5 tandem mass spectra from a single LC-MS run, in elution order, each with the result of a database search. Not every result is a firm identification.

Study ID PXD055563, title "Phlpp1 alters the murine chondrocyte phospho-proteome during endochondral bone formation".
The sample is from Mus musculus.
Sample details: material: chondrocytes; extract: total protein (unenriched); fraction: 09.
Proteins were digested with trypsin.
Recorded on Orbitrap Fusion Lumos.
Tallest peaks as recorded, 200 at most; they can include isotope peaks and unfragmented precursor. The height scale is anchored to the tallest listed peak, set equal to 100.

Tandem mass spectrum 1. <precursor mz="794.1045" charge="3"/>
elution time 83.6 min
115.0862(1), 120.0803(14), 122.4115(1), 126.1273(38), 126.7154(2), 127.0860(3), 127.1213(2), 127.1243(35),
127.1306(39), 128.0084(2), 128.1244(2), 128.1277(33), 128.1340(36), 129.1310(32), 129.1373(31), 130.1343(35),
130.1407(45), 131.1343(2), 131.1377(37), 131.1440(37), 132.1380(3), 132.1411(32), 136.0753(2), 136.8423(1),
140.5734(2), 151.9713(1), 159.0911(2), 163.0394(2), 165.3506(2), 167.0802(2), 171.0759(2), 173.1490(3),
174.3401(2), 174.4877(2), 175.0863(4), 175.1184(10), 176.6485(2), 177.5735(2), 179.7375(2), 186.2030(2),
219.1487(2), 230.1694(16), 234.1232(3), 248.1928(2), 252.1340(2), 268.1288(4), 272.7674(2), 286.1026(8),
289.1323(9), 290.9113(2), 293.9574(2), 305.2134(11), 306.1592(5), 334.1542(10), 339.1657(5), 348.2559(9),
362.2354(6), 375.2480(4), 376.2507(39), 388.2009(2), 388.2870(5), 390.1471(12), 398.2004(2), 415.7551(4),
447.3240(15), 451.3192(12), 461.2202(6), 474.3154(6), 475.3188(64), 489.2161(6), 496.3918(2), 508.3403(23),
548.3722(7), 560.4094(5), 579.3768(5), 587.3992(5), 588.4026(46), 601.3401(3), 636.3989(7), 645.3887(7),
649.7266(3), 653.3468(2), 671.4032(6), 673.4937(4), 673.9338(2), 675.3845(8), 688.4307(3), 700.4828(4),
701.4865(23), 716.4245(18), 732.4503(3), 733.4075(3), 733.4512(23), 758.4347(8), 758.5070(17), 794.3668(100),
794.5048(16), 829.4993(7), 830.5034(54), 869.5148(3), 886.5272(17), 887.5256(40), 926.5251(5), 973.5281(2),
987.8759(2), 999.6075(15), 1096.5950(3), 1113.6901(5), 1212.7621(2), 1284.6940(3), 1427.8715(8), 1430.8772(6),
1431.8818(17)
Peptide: (+304.21)-GLP(+15.99)GAIGLP(+15.99)GDP(+15.99)GPASYGK(+304.21) (prob. 75%)
Annotated peaks:
- reporter ion, 126.1273
- reporter ion, 127.1213
- reporter ion, 127.1243
- reporter ion, 127.1306
- reporter ion, 128.1244
- reporter ion, 128.1277
- reporter ion, 128.1340
- reporter ion, 129.1310
- reporter ion, 129.1373
- reporter ion, 130.1343
- reporter ion, 130.1407
- reporter ion, 131.1343
- reporter ion, 131.1377
- reporter ion, 131.1440
- reporter ion, 132.1380
- reporter ion, 132.1411
- Imm-Y, 136.0753
- internal-P(+15.99)GP, 268.1288
- internal-P(+15.99)GD, 286.1026
- tag ion, 305.2134
- internal-P(+15.99)GPA, 339.1657
- b1, 362.2354
- a2, 447.3240
- y1, 451.3192
- b2, 475.3188
- y2, 508.3403
- b4, 645.3887
- y3, 671.4032
- a5, 688.4307
- b5, 716.4245
- y4, 758.4347
- b7, 886.5272
- y6, 926.5251
- b8, 999.6075
- y8, 1096.5950

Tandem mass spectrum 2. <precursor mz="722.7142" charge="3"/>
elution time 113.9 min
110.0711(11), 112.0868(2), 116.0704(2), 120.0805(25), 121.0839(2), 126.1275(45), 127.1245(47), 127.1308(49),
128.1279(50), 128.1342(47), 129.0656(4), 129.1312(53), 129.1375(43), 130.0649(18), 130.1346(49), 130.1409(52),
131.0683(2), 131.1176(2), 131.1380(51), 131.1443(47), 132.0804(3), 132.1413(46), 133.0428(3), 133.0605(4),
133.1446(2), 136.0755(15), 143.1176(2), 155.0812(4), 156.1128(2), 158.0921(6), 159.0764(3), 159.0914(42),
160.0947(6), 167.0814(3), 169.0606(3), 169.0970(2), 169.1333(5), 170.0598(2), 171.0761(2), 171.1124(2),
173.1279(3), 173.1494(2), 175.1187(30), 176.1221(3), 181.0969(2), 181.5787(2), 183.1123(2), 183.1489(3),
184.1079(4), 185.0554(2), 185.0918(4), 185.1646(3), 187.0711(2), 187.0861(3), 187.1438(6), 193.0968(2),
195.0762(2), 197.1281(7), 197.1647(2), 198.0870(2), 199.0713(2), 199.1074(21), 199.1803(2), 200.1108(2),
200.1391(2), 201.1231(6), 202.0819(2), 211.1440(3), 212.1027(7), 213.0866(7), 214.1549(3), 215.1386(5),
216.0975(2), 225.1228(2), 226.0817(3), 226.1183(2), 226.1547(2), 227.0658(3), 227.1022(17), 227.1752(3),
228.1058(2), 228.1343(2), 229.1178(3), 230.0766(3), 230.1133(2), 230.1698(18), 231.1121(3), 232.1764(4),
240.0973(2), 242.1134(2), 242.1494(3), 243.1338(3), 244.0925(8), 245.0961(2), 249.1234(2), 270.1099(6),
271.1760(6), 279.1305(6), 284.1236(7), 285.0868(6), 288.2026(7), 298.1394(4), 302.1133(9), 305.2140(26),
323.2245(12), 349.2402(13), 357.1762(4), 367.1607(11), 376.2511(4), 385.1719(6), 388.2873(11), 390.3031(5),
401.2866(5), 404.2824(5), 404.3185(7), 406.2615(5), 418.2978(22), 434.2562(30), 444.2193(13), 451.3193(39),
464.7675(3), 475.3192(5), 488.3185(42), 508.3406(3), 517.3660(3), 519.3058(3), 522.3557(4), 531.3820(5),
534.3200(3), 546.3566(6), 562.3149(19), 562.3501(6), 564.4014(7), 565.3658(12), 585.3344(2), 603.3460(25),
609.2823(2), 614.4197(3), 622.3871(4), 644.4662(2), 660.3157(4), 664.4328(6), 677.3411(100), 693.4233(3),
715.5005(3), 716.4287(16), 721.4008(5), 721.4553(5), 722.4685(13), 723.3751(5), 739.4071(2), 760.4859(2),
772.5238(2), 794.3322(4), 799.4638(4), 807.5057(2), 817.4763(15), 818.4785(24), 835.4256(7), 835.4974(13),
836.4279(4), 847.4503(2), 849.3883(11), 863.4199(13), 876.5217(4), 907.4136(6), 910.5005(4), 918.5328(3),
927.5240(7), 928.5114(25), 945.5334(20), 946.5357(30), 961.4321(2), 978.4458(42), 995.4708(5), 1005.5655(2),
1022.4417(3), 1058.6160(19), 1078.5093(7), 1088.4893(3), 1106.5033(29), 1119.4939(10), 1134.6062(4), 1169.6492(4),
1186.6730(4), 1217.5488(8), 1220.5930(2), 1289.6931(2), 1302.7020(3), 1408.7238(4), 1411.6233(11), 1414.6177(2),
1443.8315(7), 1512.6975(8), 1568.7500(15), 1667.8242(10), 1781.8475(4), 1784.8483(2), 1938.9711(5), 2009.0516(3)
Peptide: (+304.21)-EQDWDQIQTIDSLLR with an M+2 precursor (prob. 99%)
Annotated peaks:
- Imm-R-NH3, 112.0868
- reporter ion, 126.1275
- reporter ion, 127.1245
- reporter ion, 127.1308
- reporter ion, 128.1279
- reporter ion, 128.1342
- reporter ion, 129.1312
- reporter ion, 129.1375
- reporter ion, 130.1346
- reporter ion, 130.1409
- reporter ion, 131.1380
- reporter ion, 131.1443
- reporter ion, 132.1413
- reporter ion, 133.1446
- y1-NH3, 158.0921
- Imm-W, 159.0914
- Imm-W M+1, 160.0947
- internal-SL-CO, 173.1279
- y1, 175.1187
- y1 M+1, 176.1221
- internal-SL-H2O, 183.1123
- internal-TI-CO, 187.1438
- internal-TI-H2O, 197.1281
- internal-LL-CO, 199.1803
- internal-SL, 201.1231
- internal-QT-H2O, 212.1027
- internal-QI-CO, 214.1549
- internal-TI, 215.1386
- internal-QD-CO, 216.0975
- internal-LL, 227.1752
- internal-ID, 229.1178
- internal-QT, 230.1133
- internal-QI, 242.1494
- internal-QD, 244.0925
- internal-QD M+1, 245.0961
- y2-NH3, 271.1760
- y2, 288.2026
- internal-DW, 302.1133
- tag ion, 305.2140
- internal-DQI, 357.1762
- y3, 401.2866
- a1, 406.2615
- b1, 434.2562
- y4, 488.3185
- a2, 534.3200
- b2, 562.3149
- y5-H2O, 585.3344
- y5, 603.3460
- b3-NH3, 660.3157
- b3, 677.3411
- y6, 716.4287
- y7-H2O, 799.4638
- y7, 817.4763
- y7 M+1, 818.4785
- a4, 835.4256
- a4 M+1, 836.4279
- b4, 863.4199
- y8-H2O, 927.5240
- y8-NH3, 928.5114
- y8, 945.5334
- y8 M+1, 946.5357
- b5, 978.4458
- y9, 1058.6160
- a6, 1078.5093
- b6-H2O, 1088.4893
- b6, 1106.5033
- y10-NH3, 1169.6492
- y10, 1186.6730

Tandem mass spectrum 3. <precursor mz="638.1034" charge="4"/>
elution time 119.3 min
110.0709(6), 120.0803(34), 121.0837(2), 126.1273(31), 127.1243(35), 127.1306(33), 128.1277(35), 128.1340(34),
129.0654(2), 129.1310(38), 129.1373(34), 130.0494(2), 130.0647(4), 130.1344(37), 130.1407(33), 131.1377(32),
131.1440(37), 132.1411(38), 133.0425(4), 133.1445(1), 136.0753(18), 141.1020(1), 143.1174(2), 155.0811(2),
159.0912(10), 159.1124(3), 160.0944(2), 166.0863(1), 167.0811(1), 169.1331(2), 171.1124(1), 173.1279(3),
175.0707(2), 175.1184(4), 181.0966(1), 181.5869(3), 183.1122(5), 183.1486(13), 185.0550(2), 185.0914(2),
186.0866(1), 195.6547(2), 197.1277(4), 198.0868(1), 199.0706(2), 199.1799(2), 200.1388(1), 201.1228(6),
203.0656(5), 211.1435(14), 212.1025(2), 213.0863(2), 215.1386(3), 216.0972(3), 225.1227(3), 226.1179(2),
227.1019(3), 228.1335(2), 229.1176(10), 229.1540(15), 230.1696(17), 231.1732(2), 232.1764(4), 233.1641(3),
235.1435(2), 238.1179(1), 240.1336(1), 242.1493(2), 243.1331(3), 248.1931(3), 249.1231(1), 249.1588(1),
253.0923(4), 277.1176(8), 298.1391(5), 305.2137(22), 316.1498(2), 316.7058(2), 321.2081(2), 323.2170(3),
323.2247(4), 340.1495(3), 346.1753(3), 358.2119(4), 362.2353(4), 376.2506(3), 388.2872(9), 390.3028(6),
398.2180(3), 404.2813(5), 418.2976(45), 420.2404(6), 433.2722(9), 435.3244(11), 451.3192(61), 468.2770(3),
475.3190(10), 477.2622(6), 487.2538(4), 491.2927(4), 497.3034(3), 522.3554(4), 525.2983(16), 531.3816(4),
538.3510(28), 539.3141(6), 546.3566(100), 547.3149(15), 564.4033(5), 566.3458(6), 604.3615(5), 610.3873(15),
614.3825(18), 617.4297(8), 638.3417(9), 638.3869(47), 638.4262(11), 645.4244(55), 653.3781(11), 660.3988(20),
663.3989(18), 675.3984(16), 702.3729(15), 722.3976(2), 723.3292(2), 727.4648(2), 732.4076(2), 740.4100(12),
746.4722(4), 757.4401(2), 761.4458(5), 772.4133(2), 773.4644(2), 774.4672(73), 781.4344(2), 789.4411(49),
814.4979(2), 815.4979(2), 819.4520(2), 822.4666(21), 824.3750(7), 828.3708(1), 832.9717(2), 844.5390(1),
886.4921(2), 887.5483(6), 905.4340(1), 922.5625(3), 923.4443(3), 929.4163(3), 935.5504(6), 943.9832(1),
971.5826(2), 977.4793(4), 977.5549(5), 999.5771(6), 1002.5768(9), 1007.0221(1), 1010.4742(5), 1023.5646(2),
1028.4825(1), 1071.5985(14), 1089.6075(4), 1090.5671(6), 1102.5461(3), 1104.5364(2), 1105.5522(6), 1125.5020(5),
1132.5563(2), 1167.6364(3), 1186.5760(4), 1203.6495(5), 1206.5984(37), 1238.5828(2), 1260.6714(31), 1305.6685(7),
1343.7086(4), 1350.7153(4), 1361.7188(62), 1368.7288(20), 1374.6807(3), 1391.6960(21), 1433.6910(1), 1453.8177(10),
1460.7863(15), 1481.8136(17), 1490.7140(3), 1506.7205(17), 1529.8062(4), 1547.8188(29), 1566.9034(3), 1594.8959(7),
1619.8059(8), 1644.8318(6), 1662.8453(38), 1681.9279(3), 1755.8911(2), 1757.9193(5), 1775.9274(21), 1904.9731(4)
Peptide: unknown

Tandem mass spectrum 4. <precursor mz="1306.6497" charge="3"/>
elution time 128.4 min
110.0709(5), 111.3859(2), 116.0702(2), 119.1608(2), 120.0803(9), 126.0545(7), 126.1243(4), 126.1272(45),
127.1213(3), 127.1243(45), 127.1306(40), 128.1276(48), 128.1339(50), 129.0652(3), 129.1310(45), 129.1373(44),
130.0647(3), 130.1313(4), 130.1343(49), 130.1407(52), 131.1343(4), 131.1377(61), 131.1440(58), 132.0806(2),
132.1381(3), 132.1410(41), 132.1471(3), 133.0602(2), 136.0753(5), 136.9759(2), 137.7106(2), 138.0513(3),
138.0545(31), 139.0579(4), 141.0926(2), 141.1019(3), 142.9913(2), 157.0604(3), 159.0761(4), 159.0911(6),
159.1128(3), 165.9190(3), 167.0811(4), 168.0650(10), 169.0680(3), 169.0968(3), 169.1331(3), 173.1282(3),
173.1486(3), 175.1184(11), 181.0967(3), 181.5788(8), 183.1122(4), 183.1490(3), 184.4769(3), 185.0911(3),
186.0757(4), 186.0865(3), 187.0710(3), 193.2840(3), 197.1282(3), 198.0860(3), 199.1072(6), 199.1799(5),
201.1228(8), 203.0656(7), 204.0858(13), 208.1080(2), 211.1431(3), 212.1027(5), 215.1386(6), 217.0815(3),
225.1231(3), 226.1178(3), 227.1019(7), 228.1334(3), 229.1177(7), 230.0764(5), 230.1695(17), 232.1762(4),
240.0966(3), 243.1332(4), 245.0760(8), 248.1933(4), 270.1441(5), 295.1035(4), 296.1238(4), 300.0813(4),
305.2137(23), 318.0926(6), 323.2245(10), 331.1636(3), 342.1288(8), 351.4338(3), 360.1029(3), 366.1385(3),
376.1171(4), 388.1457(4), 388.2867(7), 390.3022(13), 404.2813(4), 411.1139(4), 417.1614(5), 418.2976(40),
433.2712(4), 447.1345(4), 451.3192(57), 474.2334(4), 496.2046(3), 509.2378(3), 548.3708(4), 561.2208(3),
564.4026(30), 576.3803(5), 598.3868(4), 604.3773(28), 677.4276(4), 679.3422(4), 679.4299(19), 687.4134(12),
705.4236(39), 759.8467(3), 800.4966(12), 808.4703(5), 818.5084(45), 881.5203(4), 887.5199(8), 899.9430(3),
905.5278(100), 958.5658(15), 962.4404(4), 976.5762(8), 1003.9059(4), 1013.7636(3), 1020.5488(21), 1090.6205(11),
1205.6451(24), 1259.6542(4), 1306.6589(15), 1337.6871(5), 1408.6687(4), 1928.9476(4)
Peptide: (+304.21)-LWTLSANDMEDDSVDLIDSDELLDPEDLK(+304.21) with an M+3 precursor (prob. 90%)
Annotated peaks:
- reporter ion, 126.1243
- reporter ion, 126.1272
- reporter ion, 127.1213
- reporter ion, 127.1243
- reporter ion, 127.1306
- reporter ion, 128.1276
- reporter ion, 128.1339
- reporter ion, 129.1310
- reporter ion, 129.1373
- reporter ion, 130.1313
- reporter ion, 130.1343
- reporter ion, 130.1407
- reporter ion, 131.1343
- reporter ion, 131.1377
- reporter ion, 131.1440
- reporter ion, 132.1381
- reporter ion, 132.1410
- reporter ion, 132.1471
- internal-SA, 159.0761
- Imm-W, 159.0911
- internal-LS-CO, 173.1282
- internal-LS-H2O, 183.1122
- internal-AN, 186.0865
- internal-TL-H2O, 197.1282
- internal-PE-CO, 199.1072
- internal-LS, 201.1228
- internal-DS, 203.0656
- internal-TL, 215.1386
- internal-ED-CO, 217.0815
- internal-EL-H2O, 225.1231
- internal-PE, 227.1019
- internal-DL, 229.1177
- internal-ND, 230.0764
- internal-EL, 243.1332
- internal-ED, 245.0760
- internal-DDS-H2O, 300.0813
- tag ion, 305.2137
- internal-DDS, 318.0926
- internal-DPE, 342.1288
- internal-EDD, 360.1029
- internal-DME, 376.1171
- internal-SAND, 388.1457
- a1, 390.3022
- internal-DDSV, 417.1614
- b1, 418.2976
- internal-EDDS, 447.1345
- y1, 451.3192
- y2, 564.4026
- a2, 576.3803
- b2, 604.3773
- a3, 677.4276
- y3, 679.4299
- b3-H2O, 687.4134
- b3, 705.4236
- b4-H2O, 800.4966
- y4, 808.4703
- b4, 818.5084
- b6-H2O, 958.5658
- b6, 976.5762
- y6, 1020.5488
- b7, 1090.6205
- b8, 1205.6451

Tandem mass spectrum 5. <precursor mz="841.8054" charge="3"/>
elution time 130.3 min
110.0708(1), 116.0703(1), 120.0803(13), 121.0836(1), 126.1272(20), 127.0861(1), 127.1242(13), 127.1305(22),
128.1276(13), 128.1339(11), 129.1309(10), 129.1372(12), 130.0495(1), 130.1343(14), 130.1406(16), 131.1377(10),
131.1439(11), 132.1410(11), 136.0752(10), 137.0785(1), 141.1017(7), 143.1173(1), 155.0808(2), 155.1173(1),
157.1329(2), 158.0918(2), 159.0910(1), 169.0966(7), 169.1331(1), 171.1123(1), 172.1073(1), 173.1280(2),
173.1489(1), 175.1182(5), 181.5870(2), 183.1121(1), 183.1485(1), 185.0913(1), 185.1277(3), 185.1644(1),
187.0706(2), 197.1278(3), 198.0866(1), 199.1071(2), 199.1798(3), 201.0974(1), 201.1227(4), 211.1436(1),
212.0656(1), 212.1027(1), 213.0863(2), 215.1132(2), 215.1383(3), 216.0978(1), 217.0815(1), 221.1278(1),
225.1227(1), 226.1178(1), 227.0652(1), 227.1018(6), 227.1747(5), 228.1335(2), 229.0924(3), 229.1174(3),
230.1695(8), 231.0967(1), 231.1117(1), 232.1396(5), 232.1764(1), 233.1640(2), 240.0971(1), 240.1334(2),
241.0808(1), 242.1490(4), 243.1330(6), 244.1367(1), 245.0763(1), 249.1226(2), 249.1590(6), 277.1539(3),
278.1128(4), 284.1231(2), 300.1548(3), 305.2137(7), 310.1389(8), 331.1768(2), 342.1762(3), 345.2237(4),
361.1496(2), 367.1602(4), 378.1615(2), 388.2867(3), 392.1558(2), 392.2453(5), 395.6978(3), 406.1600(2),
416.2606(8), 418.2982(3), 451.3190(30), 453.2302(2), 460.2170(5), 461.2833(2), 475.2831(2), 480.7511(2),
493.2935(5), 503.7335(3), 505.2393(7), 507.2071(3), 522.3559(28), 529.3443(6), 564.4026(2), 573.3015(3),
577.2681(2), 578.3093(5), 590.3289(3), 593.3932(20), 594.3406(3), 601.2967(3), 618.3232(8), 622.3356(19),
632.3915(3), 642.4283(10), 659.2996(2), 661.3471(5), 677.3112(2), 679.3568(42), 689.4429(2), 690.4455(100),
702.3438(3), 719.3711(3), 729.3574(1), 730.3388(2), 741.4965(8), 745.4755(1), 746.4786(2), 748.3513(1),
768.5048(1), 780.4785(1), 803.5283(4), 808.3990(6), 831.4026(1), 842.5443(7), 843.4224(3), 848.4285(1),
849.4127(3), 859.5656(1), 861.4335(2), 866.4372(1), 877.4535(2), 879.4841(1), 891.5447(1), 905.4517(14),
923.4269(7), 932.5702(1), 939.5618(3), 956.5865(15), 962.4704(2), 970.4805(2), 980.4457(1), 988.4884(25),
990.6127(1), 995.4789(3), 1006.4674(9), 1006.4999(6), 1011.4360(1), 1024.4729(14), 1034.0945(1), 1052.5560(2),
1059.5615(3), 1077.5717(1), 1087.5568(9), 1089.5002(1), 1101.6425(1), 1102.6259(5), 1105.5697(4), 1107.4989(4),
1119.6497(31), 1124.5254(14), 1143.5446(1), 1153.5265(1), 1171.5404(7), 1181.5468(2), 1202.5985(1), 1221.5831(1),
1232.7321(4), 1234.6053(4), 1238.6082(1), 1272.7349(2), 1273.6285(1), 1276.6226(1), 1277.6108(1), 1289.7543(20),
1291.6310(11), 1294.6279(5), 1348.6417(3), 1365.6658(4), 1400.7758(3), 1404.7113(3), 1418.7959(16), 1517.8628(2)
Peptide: LYNNITFEELGALLEIPAAK(+304.21) (prob. 99%)
Annotated peaks:
- Imm-F, 120.0803
- Imm-F M+1, 121.0836
- reporter ion, 126.1272
- reporter ion, 127.1242
- reporter ion, 127.1305
- reporter ion, 128.1276
- reporter ion, 128.1339
- reporter ion, 129.1309
- reporter ion, 129.1372
- reporter ion, 130.1343
- reporter ion, 130.1406
- reporter ion, 131.1377
- reporter ion, 131.1439
- reporter ion, 132.1410
- Imm-Y, 136.0752
- Imm-Y M+1, 137.0785
- internal-PAA, 240.1334
- internal-LGA, 242.1490
- a2, 249.1590
- b2, 277.1539
- internal-ELG, 300.1548
- tag ion, 305.2137
- internal-NNI, 342.1762
- internal-YNN, 392.1558
- internal-FEE, 406.1600
- y1, 451.3190
- b4, 505.2393
- internal-TFEE, 507.2071
- y2, 522.3559
- a5, 590.3289
- y3, 593.3932
- b5-NH3, 601.2967
- b5, 618.3232
- y4, 690.4455
- b6-NH3, 702.3438
- b6, 719.3711
- y5, 803.5283
- b7-H2O, 848.4285
- b7-NH3, 849.4127
- b7, 866.4372
- y6, 932.5702
- b8, 995.4789
- b9-NH3, 1107.4989
- b9, 1124.5254
- b11-H2O, 1276.6226
- b11-NH3, 1277.6108
- b11, 1294.6279
- b12-NH3, 1348.6417
- b12, 1365.6658